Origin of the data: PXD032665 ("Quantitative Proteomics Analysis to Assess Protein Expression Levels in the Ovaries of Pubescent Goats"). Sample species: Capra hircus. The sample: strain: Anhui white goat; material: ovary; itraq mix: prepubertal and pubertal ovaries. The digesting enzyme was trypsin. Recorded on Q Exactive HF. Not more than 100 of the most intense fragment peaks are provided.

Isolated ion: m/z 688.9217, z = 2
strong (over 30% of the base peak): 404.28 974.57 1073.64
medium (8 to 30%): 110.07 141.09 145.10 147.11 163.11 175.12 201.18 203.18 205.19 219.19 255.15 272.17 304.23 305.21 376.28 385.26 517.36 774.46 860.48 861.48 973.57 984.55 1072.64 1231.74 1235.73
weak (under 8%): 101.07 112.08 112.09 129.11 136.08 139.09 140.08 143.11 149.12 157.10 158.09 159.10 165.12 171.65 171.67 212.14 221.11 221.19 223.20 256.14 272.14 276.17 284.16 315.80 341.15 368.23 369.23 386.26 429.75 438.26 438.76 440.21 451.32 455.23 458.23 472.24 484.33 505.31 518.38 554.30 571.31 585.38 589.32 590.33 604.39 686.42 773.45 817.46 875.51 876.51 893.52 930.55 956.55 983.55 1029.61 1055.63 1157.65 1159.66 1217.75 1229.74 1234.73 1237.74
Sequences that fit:
  (itraq8)-VLSSTTVLPR	secure
Modifications: an iTRAQ 8-plex tag on the N-terminus; Molecular formula: C54[13C]7H109N16[15N]O18; Calculated mass: 1375.8342 Da; Source protein: Paralemmin-1 (PALM, A0A8C2S6K1); Location: 308-317; Species: Capra hircus; Observed mass: 1375.829 Da; Order not shown by the fragments: none
Identified fragments:
974.57 b7-H2O
404.28 b1
255.15 y2-NH3
973.57 y9
175.12 y1
272.17 y2
860.48 y8
774.46 b5-H2O
376.28 a1
517.36 b2
385.26 y3
112.09 immonium R-NH3
484.33 y4
585.38 y5
773.45 y7
368.23 y3-NH3
875.51 b6-H2O
686.42 y6
956.55 y9-NH3
158.09 y1-NH3
893.52 b6
604.39 b3
129.11 immonium R